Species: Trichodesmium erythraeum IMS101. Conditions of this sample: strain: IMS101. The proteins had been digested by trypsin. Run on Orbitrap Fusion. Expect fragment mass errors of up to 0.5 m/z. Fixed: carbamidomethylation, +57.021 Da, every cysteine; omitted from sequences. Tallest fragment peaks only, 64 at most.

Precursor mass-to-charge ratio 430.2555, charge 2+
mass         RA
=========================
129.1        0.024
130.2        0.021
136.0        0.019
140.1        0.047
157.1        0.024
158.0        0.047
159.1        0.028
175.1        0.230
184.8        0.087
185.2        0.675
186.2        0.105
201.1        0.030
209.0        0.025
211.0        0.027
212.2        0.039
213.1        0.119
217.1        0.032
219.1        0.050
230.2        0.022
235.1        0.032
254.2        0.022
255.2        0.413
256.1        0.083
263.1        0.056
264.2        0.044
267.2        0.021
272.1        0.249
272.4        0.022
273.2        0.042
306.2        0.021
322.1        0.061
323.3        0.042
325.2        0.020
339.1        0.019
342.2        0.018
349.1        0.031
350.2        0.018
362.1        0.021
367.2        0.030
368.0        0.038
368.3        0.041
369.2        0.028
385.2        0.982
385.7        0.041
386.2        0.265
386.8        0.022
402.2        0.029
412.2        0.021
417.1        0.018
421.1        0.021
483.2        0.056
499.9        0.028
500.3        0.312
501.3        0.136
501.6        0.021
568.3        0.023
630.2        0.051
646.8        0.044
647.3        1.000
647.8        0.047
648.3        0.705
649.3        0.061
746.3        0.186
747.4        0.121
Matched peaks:
157.1: y1-H2O
158.0: y1-NH3
175.1: y1
185.2: a2
213.1: b2
254.2: y2-H2O
255.2: y2-NH3
272.1: y2
342.2: b3-H2O
367.2: y3-H2O
385.2: y3
483.2: y4-NH3
500.3: y4
501.3: y4 isotope
630.2: y5-NH3
647.3: y5
746.3: y6
Rank 1: LVFDLPR
Match confidence: 0.99
Modified residues: none
Chemical formula: C41H66N10O10
Theoretical neutral mass: 858.4963 Da
Precursor error: +0.1 ppm